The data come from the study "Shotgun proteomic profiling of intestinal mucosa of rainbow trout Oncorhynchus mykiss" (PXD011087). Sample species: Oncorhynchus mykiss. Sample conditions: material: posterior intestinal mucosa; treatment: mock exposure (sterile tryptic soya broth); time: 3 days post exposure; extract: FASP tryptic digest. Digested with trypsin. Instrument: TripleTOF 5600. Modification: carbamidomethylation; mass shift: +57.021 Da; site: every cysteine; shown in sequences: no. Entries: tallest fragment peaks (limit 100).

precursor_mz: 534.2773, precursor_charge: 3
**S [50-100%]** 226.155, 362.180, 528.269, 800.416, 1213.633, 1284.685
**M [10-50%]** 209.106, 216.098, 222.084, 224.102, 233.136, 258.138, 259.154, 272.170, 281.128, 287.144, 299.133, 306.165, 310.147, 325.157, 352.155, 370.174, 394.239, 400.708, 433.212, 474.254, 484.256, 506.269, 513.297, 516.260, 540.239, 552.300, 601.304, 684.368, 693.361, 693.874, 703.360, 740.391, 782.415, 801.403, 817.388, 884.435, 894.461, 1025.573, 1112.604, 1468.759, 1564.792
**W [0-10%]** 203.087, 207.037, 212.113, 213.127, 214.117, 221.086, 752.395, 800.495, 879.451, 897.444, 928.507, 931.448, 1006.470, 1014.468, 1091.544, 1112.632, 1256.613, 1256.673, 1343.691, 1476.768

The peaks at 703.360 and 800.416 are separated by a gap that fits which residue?
The match is proline (P): gap 97.056, residue mass 97.053.

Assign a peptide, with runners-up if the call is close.
GGTTATSPKPGTAPTEK, almost certain

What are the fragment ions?
b3 216.098
int(PK) 226.155
b4-H2O 299.133
b5-H2O 370.174
y8²⁺ 400.708
y4 474.254
parent-H2O³⁺ 528.269
y14-H2O²⁺ 684.368
y14²⁺ 693.361
y7 703.360
y8-H2O 782.415
y8 800.416
b9 801.403
y9 928.507
y10 1025.573
y11 1112.604
y12 1213.633
y13 1284.685
y15-H2O 1468.759

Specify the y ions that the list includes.
y4, y7, y8, y9, y10, y11, y12, y13 and y14.

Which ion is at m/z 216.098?
m/z 216.098 is identified as b3, representing the first 3 residues (GGT), charge 1+.